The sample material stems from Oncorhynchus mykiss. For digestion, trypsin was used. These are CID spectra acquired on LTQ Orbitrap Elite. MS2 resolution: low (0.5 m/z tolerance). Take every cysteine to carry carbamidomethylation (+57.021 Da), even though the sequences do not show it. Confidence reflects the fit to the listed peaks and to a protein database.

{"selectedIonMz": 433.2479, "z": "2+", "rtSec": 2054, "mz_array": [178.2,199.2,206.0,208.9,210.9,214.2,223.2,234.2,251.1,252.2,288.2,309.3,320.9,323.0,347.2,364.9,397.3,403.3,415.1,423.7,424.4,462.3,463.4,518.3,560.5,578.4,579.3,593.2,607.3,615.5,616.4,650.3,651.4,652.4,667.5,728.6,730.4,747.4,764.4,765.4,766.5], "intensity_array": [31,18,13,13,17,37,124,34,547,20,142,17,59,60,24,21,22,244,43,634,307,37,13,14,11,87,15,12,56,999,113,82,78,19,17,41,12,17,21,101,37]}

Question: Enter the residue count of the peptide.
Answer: A total of 7 residues.

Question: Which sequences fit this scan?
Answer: HLPTEIR
Assignment confidence: 0.95

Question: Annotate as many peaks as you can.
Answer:
- 615.5: y5
- 251.1: b2
- 424.4: prec-H2O 2+
- 288.2: y2
- 223.2: a2
- 616.4: y5 iso1
- 578.4: b5
- 728.6: y6
- 234.2: b2-NH3
- 364.9: y6 2+
- 579.3: b5 iso1

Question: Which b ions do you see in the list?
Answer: b2 and b5.

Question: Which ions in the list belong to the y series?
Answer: y2, y5 and y6.